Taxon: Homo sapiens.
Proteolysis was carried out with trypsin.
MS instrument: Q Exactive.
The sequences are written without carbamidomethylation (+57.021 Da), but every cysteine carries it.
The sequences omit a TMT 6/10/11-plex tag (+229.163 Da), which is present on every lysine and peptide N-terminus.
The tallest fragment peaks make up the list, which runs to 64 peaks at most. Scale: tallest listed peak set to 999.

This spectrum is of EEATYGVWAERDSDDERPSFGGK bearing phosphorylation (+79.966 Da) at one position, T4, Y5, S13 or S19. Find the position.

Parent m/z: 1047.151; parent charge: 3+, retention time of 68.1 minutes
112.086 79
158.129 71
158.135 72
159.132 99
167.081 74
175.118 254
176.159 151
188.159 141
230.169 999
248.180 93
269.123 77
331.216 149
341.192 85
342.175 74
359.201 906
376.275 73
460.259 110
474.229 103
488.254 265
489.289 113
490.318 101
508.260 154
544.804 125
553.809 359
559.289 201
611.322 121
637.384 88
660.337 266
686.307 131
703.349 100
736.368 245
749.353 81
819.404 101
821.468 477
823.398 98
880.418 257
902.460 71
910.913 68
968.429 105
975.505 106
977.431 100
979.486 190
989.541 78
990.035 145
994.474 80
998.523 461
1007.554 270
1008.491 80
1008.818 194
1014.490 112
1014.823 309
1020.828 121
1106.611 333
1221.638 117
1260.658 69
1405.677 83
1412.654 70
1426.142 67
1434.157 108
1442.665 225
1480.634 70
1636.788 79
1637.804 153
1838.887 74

It is on S13, making the peptide EEATYGVWAERDS[Phospho]DDERPSFGGK. A fit to y(8)++ at 553.809, y(6) at 821.468 and y(8) at 1106.611 is obtained with S13 and not with S19. Ion evidence (b(5) at 823.398, b(6) at 880.418 and b(7) at 979.486) fits S13, not Y5. Localization to S13 is in line with b(5) at 823.398, b(6) at 880.418 and b(7) at 979.486; localization to T4 is not.

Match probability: 99%
Ion assignments: {"tag ion": 230.169, "y(6)": 821.468, "y(8)++": 553.809, "y(8)": 1106.611, "precursor-H3PO4+++ M+1": 1014.823, "b(4)": 660.337, "b(2)": 488.254, "b(6)": 880.418, "b(3)": 559.289, "b(7)": 979.486, "b(12) M+1": 1637.804, "a(1)": 331.216, "y(8)-H2O++": 544.804, "y(9)++": 611.322, "y(9)": 1221.638, "y(7)++": 489.289, "precursor-H3PO4+++": 1014.490, "a(2)": 460.259, "b(15)-H3PO4++": 968.429, "y(3)": 490.318, "y(11)-H3PO4++": 703.349, "b(5)": 823.398, "y(4)": 637.384, "int RPS": 341.192, "y(11)-H3PO4": 1405.677, "b(12)": 1636.788, "imm(R-NH3)": 112.086, "y(1)": 376.275, "b(14)-H3PO4++": 910.913}